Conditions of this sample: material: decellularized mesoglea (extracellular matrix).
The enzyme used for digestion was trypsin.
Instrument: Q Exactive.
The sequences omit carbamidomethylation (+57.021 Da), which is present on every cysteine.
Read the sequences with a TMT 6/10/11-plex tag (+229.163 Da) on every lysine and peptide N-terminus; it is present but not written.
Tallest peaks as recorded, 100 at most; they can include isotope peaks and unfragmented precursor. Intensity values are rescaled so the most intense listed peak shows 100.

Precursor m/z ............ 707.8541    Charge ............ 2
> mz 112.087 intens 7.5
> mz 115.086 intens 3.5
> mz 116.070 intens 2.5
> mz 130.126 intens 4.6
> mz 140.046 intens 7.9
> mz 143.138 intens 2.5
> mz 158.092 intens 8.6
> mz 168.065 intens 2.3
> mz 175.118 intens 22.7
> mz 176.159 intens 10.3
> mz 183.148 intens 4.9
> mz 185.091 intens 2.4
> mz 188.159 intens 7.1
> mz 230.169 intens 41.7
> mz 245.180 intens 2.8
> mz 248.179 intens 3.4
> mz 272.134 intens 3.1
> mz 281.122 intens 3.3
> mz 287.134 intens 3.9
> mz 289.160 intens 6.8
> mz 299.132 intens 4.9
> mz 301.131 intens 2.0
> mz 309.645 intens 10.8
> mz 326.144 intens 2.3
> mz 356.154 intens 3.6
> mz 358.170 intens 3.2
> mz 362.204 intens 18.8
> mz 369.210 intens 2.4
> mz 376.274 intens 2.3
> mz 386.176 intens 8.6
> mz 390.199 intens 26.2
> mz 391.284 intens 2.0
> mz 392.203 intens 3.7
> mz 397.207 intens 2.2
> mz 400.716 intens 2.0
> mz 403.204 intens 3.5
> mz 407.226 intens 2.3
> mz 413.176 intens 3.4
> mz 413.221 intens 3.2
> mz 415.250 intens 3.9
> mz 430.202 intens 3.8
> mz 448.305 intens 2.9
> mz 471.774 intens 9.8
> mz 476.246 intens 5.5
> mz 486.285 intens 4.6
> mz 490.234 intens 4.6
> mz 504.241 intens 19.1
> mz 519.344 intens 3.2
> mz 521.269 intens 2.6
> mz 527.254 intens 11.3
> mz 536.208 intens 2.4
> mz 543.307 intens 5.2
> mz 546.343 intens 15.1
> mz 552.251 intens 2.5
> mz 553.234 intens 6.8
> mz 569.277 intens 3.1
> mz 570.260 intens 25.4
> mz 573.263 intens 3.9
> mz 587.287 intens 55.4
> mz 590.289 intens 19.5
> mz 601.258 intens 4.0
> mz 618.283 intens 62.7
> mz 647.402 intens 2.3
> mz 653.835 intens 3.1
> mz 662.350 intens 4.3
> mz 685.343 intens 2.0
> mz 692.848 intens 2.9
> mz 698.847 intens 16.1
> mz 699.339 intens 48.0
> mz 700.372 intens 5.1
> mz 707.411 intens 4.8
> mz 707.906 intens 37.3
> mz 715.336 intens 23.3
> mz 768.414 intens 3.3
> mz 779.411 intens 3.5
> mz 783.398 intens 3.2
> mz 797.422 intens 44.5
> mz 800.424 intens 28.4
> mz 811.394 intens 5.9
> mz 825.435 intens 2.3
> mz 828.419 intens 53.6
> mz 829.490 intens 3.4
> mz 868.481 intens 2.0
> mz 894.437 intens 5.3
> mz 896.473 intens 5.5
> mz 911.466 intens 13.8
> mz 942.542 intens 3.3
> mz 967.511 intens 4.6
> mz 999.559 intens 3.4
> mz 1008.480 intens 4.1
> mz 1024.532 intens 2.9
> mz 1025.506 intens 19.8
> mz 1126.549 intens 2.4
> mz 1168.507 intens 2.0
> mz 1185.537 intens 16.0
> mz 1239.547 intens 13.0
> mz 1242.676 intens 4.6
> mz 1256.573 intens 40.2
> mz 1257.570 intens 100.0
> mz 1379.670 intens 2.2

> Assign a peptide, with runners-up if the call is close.
CNNPIPSNGGR
Assignment confidence: firm, 99%
Close rivals: none close

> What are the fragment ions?
112.087 immonium R-NH3, 158.092 y1-NH3, 175.118 y1, 185.091 int PS, 230.169 intact tag, 272.134 y3-NH3, 281.122 int PSN-H2O, 289.160 y3, 299.132 int PSN, 326.144 int NNP, 356.154 int PSNG, 362.204 a1, 386.176 y4-NH3, 390.199 b1, 403.204 y4, 413.176 int PSNGG, 476.246 a2, 490.234 y5, 504.241 b2, 569.277 y6-H2O, 570.260 y6-NH3, 587.287 y6, 590.289 a3, 601.258 b3-NH3, 618.283 b3, 698.847 prec-H2O^2+, 699.339 prec-NH3^2+, 700.372 y7, 715.336 b4, 779.411 y8-H2O, 797.422 y8, 800.424 a5, 811.394 b5-NH3, 828.419 b5, 894.437 y9-NH3, 911.466 y9, 1008.480 y10-NH3, 1025.506 y10, 1126.549 b8